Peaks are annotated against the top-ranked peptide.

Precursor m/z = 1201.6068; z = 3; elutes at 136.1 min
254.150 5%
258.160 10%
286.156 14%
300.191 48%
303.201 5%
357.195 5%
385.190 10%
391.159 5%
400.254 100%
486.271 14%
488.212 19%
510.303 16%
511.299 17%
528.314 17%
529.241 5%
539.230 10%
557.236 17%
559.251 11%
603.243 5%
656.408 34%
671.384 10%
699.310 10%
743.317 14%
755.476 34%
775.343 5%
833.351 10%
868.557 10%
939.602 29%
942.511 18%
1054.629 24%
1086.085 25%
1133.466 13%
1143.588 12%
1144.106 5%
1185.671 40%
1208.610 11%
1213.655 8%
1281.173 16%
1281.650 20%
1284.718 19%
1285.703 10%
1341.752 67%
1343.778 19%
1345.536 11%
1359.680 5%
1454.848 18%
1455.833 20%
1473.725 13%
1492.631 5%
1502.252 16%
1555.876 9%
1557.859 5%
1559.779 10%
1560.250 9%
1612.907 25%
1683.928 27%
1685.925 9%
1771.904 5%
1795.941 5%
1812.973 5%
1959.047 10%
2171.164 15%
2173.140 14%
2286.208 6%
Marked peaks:
y3: 303.201
y4: 400.254
y5: 528.314
y6: 656.408
y7: 755.476
y8: 868.557
y9: 939.602
y10: 1054.629
y11: 1185.671
y12: 1284.718
y13: 1341.752
y13²⁺: 671.384
y14: 1454.848
y15: 1555.876
y16: 1612.907
y17: 1683.928
y19: 1959.047
y21: 2171.164
y21²⁺: 1086.085
y22: 2286.208
y22²⁺: 1143.588
y24²⁺: 1281.650
y26²⁺: 1359.680
y28²⁺: 1473.725
y29²⁺: 1502.252
b3: 300.191
b4: 486.271
int PGV: 254.150
int VW-CO: 258.160
int VW: 286.156
int PMGV: 385.190
int DFQ: 391.159
int PDFQ: 488.212
int PDFQA: 559.251
Candidate: TVVWNGPMGVFEN(deam)PDFQAGTIGVMDAIVKQPGVK
Confidence: very strong
PTMs: deamidation on N13; Monoisotopic mass: 3601.7949 Da; Precursor mass error: +1.0 ppm; Share of listed intensity explained: 70%; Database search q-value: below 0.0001; Source protein: Phosphoglycerate kinase (pgk, Q8DVV2); Taxon: Streptococcus mutans; Order not shown by the fragments: T1-V3, P7-M8, G9-V10, F11-E12, P14-D15, F16-Q17, G32-K34

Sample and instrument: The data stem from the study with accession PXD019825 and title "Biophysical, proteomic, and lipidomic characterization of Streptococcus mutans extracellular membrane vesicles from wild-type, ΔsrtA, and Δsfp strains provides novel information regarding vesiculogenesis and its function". The sample analysed here came from Streptococcus mutans serotype C. Digestion enzyme: trypsin. Acquisition instrument: Q Exactive HF.